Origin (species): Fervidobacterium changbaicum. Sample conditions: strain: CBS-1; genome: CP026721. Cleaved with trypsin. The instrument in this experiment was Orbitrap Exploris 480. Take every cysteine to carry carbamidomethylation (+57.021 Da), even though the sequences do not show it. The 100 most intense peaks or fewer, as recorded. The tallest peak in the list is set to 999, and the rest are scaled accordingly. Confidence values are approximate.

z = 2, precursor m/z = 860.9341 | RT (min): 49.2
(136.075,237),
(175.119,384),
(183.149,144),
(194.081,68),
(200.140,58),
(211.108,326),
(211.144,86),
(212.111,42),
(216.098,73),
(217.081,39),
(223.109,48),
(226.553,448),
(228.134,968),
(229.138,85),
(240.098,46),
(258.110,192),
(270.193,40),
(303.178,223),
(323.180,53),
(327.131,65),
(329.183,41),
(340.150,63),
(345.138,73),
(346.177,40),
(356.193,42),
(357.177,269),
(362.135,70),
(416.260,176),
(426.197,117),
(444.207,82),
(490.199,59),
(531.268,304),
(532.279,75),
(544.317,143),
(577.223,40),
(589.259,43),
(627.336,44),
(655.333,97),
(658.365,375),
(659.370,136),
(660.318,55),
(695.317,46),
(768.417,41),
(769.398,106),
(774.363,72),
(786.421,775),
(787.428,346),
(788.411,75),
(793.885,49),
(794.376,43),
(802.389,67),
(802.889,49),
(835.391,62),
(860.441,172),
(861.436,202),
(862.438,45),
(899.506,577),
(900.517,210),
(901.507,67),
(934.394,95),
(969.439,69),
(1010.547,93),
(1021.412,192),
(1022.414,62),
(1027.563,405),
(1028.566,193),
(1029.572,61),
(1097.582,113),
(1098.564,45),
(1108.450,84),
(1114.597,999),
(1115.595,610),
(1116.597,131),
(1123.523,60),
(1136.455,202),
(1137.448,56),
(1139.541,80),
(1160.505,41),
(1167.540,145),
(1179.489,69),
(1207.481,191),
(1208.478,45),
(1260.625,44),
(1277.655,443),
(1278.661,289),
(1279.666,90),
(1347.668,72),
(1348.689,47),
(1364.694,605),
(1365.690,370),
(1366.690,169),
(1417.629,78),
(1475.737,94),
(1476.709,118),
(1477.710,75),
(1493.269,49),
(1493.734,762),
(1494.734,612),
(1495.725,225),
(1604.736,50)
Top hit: VQESYSQIQNQLQR, probability 99%
Chemical formula: C72H117N23O26
Calculated monoisotopic mass: 1719.8540 Da
Precursor error: -0.2 ppm
Intensity explained: 75%
Protein: LemA family protein (CBS1_07405, A0ABX5QT29)
Taxon: Fervidobacterium changbaicum
Stretches of unproven order: V1-Q2
Fragment assignments: Y immonium (136.075); y1+ (175.119); a2+ (200.140); b2-NH3+ (211.108); b2-NH3+ M+1 (212.111); SQ internal (216.098); ES internal (217.081); b2+ (228.134); b2+ M+1 (229.138); QE-H2O internal (240.098); QE internal (258.110); y2+ (303.178); QES-H2O internal (327.131); a3+ (329.183); b3-NH3+ (340.150); QES internal (345.138); IQN internal (356.193); b3+ (357.177); y3+ (416.260); b4-H2O+ (426.197); b4+ (444.207); y4+ (544.317); b5-H2O+ (589.259); y5+ (658.365); y5+ M+1 (659.370); y6-NH3+ (769.398); y6+ (786.421); y6+ M+1 (787.428); y13-H2O++ (802.389); y13-H2O++ M+1 (802.889); y7+ (899.506); y7+ M+1 (900.517); y8-NH3+ (1010.547); y8+ (1027.563); y8+ M+1 (1028.566); y8+ M+2 (1029.572); y9+ (1114.597); y9+ M+1 (1115.595); y9+ M+2 (1116.597); y10-NH3+ (1260.625); y10+ (1277.655); y10+ M+1 (1278.661); y10+ M+2 (1279.666); y11-NH3+ (1347.668); y11+ (1364.694); y11+ M+1 (1365.690); y11+ M+2 (1366.690); y12-H2O+ (1475.737); y12-NH3+ (1476.709); y12-NH3+ M+1 (1477.710); y12+ (1493.734); y12+ M+1 (1494.734); y12+ M+2 (1495.725)